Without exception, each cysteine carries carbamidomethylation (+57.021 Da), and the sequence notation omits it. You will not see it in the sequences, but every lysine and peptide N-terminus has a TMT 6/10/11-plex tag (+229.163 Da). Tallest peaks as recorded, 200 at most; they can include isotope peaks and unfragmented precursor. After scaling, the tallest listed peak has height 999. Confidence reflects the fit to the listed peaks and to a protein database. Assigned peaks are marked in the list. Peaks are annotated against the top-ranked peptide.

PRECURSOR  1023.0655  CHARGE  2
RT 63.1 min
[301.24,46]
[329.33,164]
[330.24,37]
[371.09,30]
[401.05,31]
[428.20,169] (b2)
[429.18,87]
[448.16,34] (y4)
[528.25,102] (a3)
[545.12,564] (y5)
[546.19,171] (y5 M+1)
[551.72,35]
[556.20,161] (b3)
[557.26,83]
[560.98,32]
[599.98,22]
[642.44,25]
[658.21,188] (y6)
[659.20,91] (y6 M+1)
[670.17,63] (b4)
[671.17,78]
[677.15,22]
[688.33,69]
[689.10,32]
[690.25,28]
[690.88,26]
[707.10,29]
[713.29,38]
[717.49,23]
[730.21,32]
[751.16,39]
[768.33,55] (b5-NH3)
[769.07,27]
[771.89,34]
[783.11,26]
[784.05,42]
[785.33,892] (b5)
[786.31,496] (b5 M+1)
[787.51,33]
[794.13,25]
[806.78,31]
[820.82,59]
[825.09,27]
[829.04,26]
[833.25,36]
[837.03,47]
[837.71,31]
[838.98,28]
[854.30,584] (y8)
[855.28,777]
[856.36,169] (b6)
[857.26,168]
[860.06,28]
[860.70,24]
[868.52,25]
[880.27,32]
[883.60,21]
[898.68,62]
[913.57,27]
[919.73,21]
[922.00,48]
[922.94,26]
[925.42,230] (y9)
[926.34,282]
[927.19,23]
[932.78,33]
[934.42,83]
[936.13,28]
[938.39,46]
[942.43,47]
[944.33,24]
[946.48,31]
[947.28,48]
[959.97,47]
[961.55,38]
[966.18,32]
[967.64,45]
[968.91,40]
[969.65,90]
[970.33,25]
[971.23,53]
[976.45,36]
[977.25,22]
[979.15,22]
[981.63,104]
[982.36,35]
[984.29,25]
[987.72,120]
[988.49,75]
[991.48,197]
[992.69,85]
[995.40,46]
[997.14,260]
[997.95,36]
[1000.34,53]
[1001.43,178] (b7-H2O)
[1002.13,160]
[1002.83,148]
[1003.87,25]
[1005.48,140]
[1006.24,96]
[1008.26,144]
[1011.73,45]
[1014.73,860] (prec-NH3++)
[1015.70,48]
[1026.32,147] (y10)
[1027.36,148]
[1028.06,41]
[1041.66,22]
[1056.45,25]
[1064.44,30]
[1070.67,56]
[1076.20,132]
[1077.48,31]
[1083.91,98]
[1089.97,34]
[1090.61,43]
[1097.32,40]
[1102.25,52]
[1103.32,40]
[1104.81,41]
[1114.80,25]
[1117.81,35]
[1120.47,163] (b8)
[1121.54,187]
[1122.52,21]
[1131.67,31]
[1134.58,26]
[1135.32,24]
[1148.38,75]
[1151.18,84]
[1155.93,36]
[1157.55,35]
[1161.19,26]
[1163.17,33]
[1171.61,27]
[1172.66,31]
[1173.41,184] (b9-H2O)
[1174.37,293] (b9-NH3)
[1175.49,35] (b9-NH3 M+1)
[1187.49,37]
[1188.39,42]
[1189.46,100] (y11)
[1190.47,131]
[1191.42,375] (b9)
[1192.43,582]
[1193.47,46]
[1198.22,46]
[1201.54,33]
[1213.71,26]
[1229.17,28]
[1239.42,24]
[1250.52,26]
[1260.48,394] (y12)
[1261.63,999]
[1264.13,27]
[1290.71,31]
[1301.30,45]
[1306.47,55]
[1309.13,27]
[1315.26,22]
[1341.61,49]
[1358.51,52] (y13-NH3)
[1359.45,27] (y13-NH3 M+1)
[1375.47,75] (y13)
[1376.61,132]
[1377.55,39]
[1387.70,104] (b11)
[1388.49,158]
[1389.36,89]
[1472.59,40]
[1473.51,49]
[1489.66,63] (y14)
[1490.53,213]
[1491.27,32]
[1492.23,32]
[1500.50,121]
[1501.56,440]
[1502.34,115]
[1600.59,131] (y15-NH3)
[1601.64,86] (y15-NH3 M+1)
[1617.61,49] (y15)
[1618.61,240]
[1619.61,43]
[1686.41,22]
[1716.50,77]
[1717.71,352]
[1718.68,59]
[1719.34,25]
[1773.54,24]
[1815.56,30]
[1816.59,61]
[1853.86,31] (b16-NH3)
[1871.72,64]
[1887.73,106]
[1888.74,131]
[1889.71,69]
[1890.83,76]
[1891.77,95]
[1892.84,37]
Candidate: VVQNDAYTAPVLPSSVR
ID confidence: 99%
Lower-ranked matches: none
Modified residues: only the fixed ones | Molecular formula: C88[13C]4H150N23[15N]O28 | Theoretical neutral mass: 2044.1156 Da | Precursor error: +0.4 ppm | Matched intensity: 37% | Bonds covered: 11 of 16 | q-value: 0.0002 | Protein match: Polymerase delta-interacting protein 3 (Poldip3, Q8BG81) | Observed mass: 2044.116 Da | Order taken from the database: V1-V2, P10-V11, S14-R17

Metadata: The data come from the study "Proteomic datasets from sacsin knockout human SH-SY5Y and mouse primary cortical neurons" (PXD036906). The sample material stems from Mus musculus. The digestion used trypsin. Precursors were fragmented using CID. Fragment masses are of low resolution, good to about 0.5 m/z.